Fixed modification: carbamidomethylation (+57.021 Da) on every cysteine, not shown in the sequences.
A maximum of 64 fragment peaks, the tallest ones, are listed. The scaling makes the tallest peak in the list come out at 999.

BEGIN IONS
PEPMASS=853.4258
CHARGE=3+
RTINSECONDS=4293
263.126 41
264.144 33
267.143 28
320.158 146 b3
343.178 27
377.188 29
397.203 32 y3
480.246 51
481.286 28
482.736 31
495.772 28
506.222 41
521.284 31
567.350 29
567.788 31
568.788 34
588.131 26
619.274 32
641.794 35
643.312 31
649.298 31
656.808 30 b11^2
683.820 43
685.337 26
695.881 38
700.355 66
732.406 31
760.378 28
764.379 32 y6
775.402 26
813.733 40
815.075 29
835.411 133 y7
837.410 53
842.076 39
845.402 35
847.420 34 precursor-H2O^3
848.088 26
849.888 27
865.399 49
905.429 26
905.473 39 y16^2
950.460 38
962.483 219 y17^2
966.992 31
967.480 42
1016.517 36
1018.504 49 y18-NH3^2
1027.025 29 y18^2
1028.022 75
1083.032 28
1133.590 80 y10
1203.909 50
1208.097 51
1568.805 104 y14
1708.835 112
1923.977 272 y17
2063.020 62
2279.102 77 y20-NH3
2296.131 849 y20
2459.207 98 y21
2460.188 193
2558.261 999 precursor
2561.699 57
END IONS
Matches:
1) VYGWENQIHNALGLQAHVMYSK	near certain
Mass error: +0.8 ppm; Matched intensity: 62%; Bonds covered: 12 of 21; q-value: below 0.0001; Protein match: Lipid A deacylase LpxR family protein (SAMN05444388_111132, A0A1M5TH62); Residues the ladder does not order: Q7-I8, H9-A11, G13-Q15, H17-M19, Y20-K22

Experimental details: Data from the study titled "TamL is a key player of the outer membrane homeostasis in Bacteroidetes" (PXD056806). Taxonomy: Flavobacterium johnsoniae. Conditions of this sample: medium: CYE medium. Enzyme used for proteolysis: trypsin. The measurements were made on timsTOF Pro.